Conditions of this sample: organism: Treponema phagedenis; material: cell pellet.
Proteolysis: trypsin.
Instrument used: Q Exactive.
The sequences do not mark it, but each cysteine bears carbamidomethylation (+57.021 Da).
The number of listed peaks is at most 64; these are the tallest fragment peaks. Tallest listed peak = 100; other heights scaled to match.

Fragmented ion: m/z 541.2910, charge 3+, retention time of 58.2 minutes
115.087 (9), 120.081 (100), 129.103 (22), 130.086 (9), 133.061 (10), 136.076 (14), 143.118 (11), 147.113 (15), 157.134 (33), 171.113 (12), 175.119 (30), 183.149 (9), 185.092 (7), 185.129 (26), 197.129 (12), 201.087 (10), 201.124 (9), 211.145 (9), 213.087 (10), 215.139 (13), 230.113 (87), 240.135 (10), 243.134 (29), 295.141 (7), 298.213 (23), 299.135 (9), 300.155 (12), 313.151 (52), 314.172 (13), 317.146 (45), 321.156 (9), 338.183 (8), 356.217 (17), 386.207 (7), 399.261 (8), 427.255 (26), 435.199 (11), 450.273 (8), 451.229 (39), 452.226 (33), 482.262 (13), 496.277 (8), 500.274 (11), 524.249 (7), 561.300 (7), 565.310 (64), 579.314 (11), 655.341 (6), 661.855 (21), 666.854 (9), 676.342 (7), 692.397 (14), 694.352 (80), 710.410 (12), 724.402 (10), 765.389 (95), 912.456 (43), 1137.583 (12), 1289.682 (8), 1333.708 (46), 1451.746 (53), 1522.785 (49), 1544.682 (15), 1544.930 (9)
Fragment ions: 175.119 = y(1) +R | 338.183 = y(2) +Y | 452.226 = y(3) +N | 565.310 = y(4) +I | 694.352 = y(5) +E | 765.389 = y(6) +A | 912.456 = y(7) +F | 500.274 = b(4) | 710.410 = b(6) +PL | 321.156 = y(2)-NH3 | 435.199 = y(3)-NH3 | 676.342 = y(5)-H2O | 240.135 = b(2)-H2O | 185.092 = b(3)-H2O 2+ | 482.262 = b(4)-H2O | 579.314 = b(5)-H2O | 692.397 = b(6)-H2O | 314.172 = AEI internal | 120.081 = F immonium | 136.076 = Y immonium
Ranking:
1. EKELPLFAEINYR (99%)
PTMs: none
Elemental formula: C75H116N18O22
Theoretical neutral mass: 1620.8512 Da
Precursor error: +0.0 ppm
Intensity explained: 41%
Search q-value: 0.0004
Source protein: DUF1957 domain-containing protein (FUT82_06130, A0A0B7GR54)
Residues: 507-519
Observed mass: 1620.851 Da